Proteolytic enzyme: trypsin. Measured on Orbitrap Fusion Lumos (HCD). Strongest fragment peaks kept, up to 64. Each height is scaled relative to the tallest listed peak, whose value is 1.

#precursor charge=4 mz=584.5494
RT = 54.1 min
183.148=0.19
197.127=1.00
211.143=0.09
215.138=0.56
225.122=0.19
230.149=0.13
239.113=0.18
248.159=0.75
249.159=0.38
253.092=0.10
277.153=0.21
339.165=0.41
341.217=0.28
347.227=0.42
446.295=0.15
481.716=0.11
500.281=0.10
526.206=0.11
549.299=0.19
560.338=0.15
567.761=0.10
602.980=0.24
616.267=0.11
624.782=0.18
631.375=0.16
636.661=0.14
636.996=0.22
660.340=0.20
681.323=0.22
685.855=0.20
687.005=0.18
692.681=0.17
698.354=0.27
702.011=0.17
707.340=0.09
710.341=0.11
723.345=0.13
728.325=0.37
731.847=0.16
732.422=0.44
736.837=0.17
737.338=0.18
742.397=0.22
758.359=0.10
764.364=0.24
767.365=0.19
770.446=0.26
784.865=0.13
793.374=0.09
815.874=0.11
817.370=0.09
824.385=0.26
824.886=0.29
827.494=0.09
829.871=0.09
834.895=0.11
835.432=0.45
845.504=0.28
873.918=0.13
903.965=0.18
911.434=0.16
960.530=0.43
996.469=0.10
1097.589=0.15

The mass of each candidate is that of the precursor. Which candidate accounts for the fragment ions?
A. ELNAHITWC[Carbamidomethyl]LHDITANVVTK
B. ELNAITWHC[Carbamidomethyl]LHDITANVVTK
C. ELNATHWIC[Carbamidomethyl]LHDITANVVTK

Selected: C, ELNATHWIC[Carbamidomethyl]LHDITANVVTK. Tally of matched b and y ions: 14 for A, 14 for B and 18 for C.

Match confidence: 0.99
Peak annotations:
- 248.159: y2
- 347.227: y3
- 446.295: y4
- 560.338: y5
- 631.375: y6
- 732.422: y7
- 845.504: y8
- 960.530: y9
- 1097.589: y10
- 549.299: y10²⁺
- 685.855: y12²⁺
- 742.397: y13²⁺
- 835.432: y14²⁺
- 903.965: y15²⁺
- 602.980: y15³⁺
- 636.661: y16³⁺
- 660.340: y17³⁺
- 698.354: y18³⁺
- 230.149: y2-H2O
- 827.494: y8-H2O
- 225.122: b2-H2O
- 339.165: b3-H2O
- 736.837: b12-H2O²⁺
- 793.374: b13-H2O²⁺
- 215.138: a2
- 239.113: int. TH
- 253.092: int. HD
- 526.206: int. C[Carbamidomethyl]LHD
- 636.996: y16³⁺ isotope
- 737.338: b12-H2O²⁺ isotope